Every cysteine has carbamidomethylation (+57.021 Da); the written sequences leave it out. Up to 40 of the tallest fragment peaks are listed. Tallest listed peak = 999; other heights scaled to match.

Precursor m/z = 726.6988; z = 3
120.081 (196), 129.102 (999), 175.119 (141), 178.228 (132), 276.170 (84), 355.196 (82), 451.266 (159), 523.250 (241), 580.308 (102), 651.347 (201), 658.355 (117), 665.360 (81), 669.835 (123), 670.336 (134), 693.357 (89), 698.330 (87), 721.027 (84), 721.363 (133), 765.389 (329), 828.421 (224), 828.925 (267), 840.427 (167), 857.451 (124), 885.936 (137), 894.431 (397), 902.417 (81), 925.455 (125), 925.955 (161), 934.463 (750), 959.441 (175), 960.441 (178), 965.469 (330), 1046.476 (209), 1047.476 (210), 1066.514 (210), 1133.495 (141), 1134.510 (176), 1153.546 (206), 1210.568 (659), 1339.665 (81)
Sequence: EAKPN[-17.0265]GIFKGSTAENAEYLR, 75%
Precursor neutral mass: 2177.075 Da
Marked peaks:
- 1210.568: y11+
- 894.431: y7+
- 965.469: y8+
- 765.389: y6+
- 828.925: y15++ iso1
- 523.250: b5+
- 828.421: y15++
- 1066.514: y9+
- 1153.546: y10+
- 651.347: y5+
- 120.081: Imm-F
- 840.427: b8+
- 925.955: y17++ iso1
- 451.266: y3+
- 175.119: y1+
- 670.336: y12++ iso1
- 721.363: precursor-NH3+++ iso1
- 925.455: y17++
- 669.835: y12++
- 580.308: y4+
- 693.357: b7+
- 721.027: precursor-NH3+++
- 276.170: int FK
- 665.360: a7+

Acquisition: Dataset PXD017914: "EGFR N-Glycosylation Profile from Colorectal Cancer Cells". Source organism: Homo sapiens. Conditions of this sample: material: EGFR immunoprecipitate from colorectal cancer cells (in-gel digest); extract: EGFR immunoprecipitation, ~170 kDa gel band. The proteins had been digested by trypsin. Instrument = Orbitrap Fusion; fragmentation = HCD.